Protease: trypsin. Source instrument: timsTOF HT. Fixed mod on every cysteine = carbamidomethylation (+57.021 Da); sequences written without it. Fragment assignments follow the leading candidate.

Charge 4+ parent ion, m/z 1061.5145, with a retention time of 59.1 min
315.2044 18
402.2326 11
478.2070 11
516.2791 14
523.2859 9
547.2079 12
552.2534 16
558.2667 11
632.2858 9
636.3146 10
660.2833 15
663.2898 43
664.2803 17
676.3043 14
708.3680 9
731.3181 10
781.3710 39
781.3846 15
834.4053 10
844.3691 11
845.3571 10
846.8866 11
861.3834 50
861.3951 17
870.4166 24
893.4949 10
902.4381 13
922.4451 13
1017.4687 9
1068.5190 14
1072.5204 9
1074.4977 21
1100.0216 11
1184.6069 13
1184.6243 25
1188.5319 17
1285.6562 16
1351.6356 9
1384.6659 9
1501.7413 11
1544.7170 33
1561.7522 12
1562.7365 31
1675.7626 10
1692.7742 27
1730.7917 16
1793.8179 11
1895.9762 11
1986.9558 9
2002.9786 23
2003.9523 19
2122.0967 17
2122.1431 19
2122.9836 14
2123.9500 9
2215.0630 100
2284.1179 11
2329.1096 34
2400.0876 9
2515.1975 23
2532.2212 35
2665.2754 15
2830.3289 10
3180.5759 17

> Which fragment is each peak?
315.2044: y3
402.2326: y4
516.2791: y5
1017.4687: y9
1074.4977: y10
1188.5319: y11
676.3043: y12++
1561.7522: y14
781.3710: y14++
1692.7742: y15
846.8866: y15++
1793.8179: y16
2003.9523: y18
2215.0630: y20
2329.1096: y21
2830.3289: y26
478.2070: b3
663.2898: b5
861.3834: b7
1184.6069: b10
1285.6562: b11
1730.7917: b15
1544.7170: y14-NH3
1675.7626: y15-NH3
1986.9558: y18-NH3
844.3691: b7-NH3
2665.2754: b24-NH3
523.2859: internal PNPIT

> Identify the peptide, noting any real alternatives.
YQWGQPTPLITQSDDIANPNPITMPLYNGNNSWNSPAK
Probability: 99%